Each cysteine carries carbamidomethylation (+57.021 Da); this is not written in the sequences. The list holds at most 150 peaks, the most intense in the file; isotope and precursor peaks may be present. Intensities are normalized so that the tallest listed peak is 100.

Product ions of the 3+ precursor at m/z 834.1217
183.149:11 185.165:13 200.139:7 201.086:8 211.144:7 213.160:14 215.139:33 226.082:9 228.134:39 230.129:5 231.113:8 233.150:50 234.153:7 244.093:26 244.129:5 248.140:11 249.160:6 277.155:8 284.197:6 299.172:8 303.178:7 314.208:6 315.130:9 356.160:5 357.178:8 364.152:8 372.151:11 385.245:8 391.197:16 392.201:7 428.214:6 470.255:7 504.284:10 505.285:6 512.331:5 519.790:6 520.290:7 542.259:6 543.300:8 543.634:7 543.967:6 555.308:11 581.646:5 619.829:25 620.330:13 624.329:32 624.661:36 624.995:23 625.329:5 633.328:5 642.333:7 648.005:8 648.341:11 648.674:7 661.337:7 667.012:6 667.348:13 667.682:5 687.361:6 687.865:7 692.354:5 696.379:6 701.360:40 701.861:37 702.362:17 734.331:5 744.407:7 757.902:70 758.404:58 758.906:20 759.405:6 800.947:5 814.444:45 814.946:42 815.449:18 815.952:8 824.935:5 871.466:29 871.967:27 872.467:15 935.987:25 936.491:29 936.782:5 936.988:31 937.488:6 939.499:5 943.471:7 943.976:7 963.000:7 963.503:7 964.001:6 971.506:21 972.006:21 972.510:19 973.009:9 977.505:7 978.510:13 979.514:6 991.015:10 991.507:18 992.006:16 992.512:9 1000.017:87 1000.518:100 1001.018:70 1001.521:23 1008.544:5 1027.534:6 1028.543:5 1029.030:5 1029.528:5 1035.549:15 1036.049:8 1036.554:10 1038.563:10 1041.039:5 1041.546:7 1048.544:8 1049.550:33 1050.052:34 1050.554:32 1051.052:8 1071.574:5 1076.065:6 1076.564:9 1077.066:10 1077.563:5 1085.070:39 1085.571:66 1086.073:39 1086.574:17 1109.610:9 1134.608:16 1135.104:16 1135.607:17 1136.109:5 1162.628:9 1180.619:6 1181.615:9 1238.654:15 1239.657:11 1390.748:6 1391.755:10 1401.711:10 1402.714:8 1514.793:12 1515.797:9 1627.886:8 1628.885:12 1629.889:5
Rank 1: KLNRPSNEVAEYLLNEAGVAVLT
Estimated probability: 0.99
Modifications: none
Theoretical neutral mass: 2499.3333 Da
Intensity explained: 80%
Backbone bonds with an ion: 15 of 22
Protein: Aminotransferase (COPRO5265_1194, B5Y9Q5)
Neutral mass: 2499.343 Da
Specificity: one end was not made by the enzyme
Order not fixed by the main ion series: K1-R4, P5-E8, L22-T23
Fragment annotation: 185.165 internal VL-CO | 200.139 internal LN-CO | 201.086 internal AE | 213.160 internal VL | 215.139 y2-H2O | 226.082 internal NE-H2O | 228.134 internal LN | 233.150 y2 | 234.153 y2 isotope | 244.093 internal NE | 249.160 internal YL-CO | 277.155 internal YL | 284.197 internal AVL | 299.172 internal AGVA | 314.208 y3-H2O | 315.130 internal NEA | 357.178 internal LNE | 364.152 internal AEY | 372.151 internal NEAG | 385.245 y4-H2O | 428.214 internal LNEA | 470.255 b8^2+ | 504.284 internal YLLN | 505.285 internal YLLN isotope | 512.331 b4 | 519.790 b9^2+ | 520.290 b9^2+ isotope | 555.308 b10^2+ | 619.829 b11^2+ | 620.330 b11^2+ isotope | 692.354 b12-H2O^2+ | 701.360 b12^2+ | 701.861 b12^2+ isotope | 702.362 b12^2+ 2nd isotope | 757.902 b13^2+ | 758.404 b13^2+ isotope | 758.906 b13^2+ 2nd isotope | 759.405 b13^2+ 3rd isotope | 814.444 b14^2+ | 814.946 b14^2+ isotope | 815.449 b14^2+ 2nd isotope | 815.952 b14^2+ 3rd isotope | 871.466 b15^2+ | 871.967 b15^2+ isotope | 872.467 b15^2+ 2nd isotope | 935.987 b16^2+ | 936.491 b16^2+ isotope | 936.988 b16^2+ 2nd isotope | 937.488 b16^2+ 3rd isotope | 939.499 b8 | 963.000 b17-NH3^2+ | 963.503 b17-NH3^2+ isotope | 964.001 b17-NH3^2+ 2nd isotope | 971.506 b17^2+ | 972.006 b17^2+ isotope | 972.510 b17^2+ 2nd isotope | 973.009 b17^2+ 3rd isotope | 991.015 b18-H2O^2+ | 991.507 b18-NH3^2+ | 992.006 b18-NH3^2+ isotope | 992.512 b18-NH3^2+ 2nd isotope | 1000.017 b18^2+ | 1000.518 b18^2+ isotope | 1001.018 b18^2+ 2nd isotope | 1001.521 b18^2+ 3rd isotope | 1038.563 b9 | 1041.039 b19-NH3^2+ | 1041.546 b19-NH3^2+ isotope | 1049.550 b19^2+ | 1050.052 b19^2+ isotope | 1050.554 b19^2+ 2nd isotope | 1051.052 b19^2+ 3rd isotope | 1076.065 b20-H2O^2+ | 1076.564 b20-NH3^2+ | 1077.066 b20-NH3^2+ isotope | 1077.563 b20-NH3^2+ 2nd isotope | 1085.070 b20^2+ | 1085.571 b20^2+ isotope | 1086.073 b20^2+ 2nd isotope | 1086.574 b20^2+ 3rd isotope | 1109.610 b10 | 1134.608 b21^2+ | 1135.104 b21^2+ isotope | 1135.607 b21^2+ 2nd isotope | 1136.109 b21^2+ 3rd isotope | 1238.654 b11 | 1239.657 b11 isotope | 1391.755 y13 | 1401.711 b12 | 1402.714 b12 isotope | 1514.793 b13 | 1515.797 b13 isotope | 1627.886 b14 | 1628.885 b14 isotope | 1629.889 b14 2nd isotope

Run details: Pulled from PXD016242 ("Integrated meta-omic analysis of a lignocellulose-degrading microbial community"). Experimental condition: organism: SEM1b microbial consortium (Ruminiclostridium thermocellum, Coprothermobacter proteolyticus, Methanothermobacter thermautotrophicus and others); material: cells from culture; medium: spruce cellulose medium; time: 38 h. Digestion of the proteins employed trypsin. Spectra from Q Exactive, fragmentation method HCD.